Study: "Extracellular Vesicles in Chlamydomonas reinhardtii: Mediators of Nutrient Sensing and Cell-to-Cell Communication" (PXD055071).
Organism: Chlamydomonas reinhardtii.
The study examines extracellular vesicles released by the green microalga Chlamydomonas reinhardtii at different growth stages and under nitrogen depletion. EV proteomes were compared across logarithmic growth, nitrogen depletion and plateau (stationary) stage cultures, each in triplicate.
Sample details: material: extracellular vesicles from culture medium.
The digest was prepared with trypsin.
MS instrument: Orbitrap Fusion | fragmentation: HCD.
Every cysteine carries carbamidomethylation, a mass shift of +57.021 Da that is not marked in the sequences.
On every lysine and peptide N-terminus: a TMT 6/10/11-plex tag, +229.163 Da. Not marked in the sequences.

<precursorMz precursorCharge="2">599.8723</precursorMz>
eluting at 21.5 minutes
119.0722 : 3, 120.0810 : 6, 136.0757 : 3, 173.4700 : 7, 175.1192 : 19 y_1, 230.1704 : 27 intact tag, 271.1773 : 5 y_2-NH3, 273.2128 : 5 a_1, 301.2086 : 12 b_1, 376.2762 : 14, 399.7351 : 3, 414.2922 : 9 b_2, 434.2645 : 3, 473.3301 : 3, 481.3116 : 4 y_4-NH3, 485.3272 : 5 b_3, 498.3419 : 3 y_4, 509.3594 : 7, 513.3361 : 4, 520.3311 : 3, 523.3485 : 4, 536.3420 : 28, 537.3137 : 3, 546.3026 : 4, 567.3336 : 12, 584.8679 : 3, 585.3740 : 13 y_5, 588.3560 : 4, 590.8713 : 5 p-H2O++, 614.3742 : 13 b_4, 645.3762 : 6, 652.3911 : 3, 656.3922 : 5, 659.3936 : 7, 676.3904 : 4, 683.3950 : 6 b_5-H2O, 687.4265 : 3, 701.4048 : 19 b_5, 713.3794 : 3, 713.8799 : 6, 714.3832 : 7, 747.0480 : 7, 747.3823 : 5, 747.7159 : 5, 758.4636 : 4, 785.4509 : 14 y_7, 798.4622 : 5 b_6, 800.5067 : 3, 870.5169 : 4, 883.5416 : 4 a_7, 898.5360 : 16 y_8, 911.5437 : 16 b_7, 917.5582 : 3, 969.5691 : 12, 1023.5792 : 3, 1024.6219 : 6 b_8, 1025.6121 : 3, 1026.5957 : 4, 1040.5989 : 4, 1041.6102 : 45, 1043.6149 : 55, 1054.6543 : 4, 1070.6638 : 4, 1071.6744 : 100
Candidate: AIAESPLLR - 0.99
PTMs: only the fixed ones; Precursor mass error: +1.4 ppm; Matched intensity: 33%; Cleavages seen: 8 of 8; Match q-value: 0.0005; Residues whose order the peaks leave open: none